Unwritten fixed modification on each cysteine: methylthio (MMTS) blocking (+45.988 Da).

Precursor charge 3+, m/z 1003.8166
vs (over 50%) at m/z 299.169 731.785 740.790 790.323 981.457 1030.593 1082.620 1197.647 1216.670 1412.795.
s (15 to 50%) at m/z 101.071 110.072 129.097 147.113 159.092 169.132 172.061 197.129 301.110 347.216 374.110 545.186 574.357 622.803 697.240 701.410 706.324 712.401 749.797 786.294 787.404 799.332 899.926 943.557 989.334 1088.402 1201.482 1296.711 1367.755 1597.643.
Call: SCHGWIVGEHGDSSVPVWSGVNVAGVSLK
Posterior probability: 90%
Other possibilities: none found
Backbone bonds with an ion: 7 of 28
Protein match: L-lactate dehydrogenase A chain (LDHA, P00340)
Residues: 184-212
Protein's organism: Gallus gallus
Precursor neutral mass: 3008.428 Da
Termini: one end was not made by the enzyme
Identified fragments:
1412.795  y14
740.790  b14-H2O++
1216.670  y12
1030.593  y11
790.323  b15-H2O++
110.072  H immonium
943.557  y10
749.797  b14++
147.113  y1
574.357  y6
1597.643  b15
159.092  W immonium
799.332  b15++

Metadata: The origin of the sample is Gallus gallus. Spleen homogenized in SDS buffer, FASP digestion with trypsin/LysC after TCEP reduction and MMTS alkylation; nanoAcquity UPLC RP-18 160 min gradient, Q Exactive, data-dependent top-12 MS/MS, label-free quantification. Experimental condition: strain: specific-pathogen-free White Leghorn; material: spleen; time: 4 days post-infection. Cleavage enzyme: trypsin. Mass spectrometer: Q Exactive.